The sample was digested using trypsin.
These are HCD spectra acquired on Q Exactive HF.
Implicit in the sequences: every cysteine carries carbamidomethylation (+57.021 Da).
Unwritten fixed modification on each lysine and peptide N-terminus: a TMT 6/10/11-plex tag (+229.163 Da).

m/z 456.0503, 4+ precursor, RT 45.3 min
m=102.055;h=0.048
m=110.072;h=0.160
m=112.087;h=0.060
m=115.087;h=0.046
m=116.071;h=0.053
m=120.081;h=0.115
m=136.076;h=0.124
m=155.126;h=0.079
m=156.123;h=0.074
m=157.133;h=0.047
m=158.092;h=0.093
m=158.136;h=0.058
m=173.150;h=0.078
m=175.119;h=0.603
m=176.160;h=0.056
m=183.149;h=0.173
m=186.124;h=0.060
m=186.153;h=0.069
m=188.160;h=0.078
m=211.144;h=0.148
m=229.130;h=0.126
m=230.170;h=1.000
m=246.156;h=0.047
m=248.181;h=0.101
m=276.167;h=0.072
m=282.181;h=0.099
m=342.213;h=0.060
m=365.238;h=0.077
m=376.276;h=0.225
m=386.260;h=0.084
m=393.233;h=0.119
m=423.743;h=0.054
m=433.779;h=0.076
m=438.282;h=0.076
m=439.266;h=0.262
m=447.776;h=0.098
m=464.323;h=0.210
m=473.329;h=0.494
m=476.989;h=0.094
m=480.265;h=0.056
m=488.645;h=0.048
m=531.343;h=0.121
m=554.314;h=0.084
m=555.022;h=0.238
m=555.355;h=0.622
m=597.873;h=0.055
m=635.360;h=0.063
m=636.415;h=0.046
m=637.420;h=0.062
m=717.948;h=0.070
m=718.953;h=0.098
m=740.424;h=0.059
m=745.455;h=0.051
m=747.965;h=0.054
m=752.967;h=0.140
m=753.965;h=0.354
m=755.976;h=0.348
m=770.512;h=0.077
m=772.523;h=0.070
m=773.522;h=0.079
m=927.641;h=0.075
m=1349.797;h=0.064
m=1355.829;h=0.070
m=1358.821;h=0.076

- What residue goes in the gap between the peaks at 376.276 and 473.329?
  Subtraction gives 97.053, which matches the residue mass of proline (P) (97.053).

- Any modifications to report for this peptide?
  No modification to report.

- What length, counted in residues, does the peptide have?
  Residue count: 8.

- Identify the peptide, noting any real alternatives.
  YSGKPKPK (confidence 0.98)

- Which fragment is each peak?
  tag ion (230.170) | y2 (473.329) | b4-NH3^2 (439.266) | y1 (376.276) | y4^2 (464.323) | immonium Y (136.076) | b1 (393.233) | b4^2 (447.776) | y7^3 (476.989) | a1 (365.238) | y4 (927.641) | b2 (480.265)

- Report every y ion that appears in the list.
  y1, y2, y4 and y7.